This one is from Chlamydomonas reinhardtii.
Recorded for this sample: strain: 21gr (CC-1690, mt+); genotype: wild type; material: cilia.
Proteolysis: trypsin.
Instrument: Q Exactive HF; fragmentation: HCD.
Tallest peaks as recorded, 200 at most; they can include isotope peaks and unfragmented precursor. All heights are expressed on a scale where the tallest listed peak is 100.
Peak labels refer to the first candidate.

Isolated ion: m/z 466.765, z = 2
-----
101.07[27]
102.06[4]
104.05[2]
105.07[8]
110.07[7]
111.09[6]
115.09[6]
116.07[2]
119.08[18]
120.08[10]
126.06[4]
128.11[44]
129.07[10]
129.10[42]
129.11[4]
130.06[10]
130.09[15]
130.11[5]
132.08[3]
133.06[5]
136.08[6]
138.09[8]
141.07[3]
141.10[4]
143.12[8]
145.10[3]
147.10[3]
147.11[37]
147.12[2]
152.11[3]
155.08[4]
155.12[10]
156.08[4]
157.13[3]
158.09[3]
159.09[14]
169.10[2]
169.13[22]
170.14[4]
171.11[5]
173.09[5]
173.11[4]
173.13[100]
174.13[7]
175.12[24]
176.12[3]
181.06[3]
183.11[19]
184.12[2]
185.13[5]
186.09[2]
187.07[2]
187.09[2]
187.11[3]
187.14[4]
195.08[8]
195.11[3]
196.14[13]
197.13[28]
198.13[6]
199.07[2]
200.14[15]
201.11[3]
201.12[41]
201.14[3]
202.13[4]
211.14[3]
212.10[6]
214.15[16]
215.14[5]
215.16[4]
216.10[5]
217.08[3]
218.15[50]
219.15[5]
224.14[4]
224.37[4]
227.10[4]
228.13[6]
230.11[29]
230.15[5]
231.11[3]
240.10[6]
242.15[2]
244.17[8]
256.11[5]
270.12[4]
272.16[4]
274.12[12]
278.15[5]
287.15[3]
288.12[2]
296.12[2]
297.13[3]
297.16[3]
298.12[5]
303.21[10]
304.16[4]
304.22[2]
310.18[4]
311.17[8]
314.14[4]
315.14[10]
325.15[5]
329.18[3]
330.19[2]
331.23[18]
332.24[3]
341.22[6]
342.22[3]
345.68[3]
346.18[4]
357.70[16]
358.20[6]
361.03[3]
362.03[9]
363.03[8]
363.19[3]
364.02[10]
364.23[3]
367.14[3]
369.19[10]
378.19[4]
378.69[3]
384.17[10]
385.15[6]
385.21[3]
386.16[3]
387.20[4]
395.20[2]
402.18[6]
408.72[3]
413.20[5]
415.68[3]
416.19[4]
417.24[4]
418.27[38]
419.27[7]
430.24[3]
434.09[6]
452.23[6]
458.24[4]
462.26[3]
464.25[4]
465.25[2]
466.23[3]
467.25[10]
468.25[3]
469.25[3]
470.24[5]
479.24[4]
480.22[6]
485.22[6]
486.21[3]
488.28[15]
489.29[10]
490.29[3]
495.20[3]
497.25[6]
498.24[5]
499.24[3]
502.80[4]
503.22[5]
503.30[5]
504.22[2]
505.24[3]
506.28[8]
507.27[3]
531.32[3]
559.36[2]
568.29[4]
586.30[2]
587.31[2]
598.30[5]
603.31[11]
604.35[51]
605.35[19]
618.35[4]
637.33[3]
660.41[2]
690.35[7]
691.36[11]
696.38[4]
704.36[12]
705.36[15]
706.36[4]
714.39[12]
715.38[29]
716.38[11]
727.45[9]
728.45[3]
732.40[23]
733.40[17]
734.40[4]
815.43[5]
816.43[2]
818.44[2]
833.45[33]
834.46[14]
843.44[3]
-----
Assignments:
m/z 147.11: y1
m/z 218.15: y2
m/z 331.23: y3
m/z 418.27: y4
m/z 604.35: y5
m/z 732.40: y6
m/z 833.45: y7
m/z 201.12: b2
m/z 329.18: b3
m/z 715.38: b6
m/z 129.10: y1-H2O
m/z 130.09: y1-NH3
m/z 200.14: y2-H2O
m/z 587.31: y5-NH3
m/z 714.39: y6-H2O
m/z 357.70: y6-H2O++
m/z 815.43: y7-H2O
m/z 408.72: y7-NH3++
m/z 183.11: b2-H2O
m/z 311.17: b3-H2O
m/z 497.25: b4-H2O
m/z 173.13: a2
m/z 157.13: internal IA-CO
m/z 185.13: internal IA
m/z 212.10: internal TQ-H2O
m/z 230.11: internal TQ
m/z 256.11: internal WS-H2O
m/z 272.16: internal SIA
m/z 274.12: internal WS
m/z 287.15: internal QW-CO
m/z 315.14: internal QW
m/z 369.19: internal WSI-H2O
m/z 384.17: internal QWS-H2O
m/z 387.20: internal WSI
m/z 402.18: internal QWS
m/z 416.19: internal TQW
m/z 458.24: internal WSIA
m/z 503.22: internal TQWS
m/z 101.07: immonium Q
m/z 159.09: immonium W
m/z 174.13: a2 isotope
m/z 184.12: b2-H2O isotope
m/z 201.14: y2-H2O isotope
m/z 202.13: b2 isotope
m/z 219.15: y2 isotope
m/z 332.24: y3 isotope
m/z 358.20: y6-H2O++ isotope
m/z 419.27: y4 isotope
m/z 605.35: y5 isotope
m/z 716.38: b6 isotope
m/z 816.43: y7-H2O isotope
m/z 834.46: y7 isotope
Hits:
1. VTQWSIAK (0.99)
Modifications: none | Molecular formula: C43H69N11O12 | Calculated monoisotopic mass: 931.5127 Da | Matched intensity: 49% | Cleavages seen: 7 of 7 | Observed mass: 931.515 Da | Residues whose order the peaks leave open: none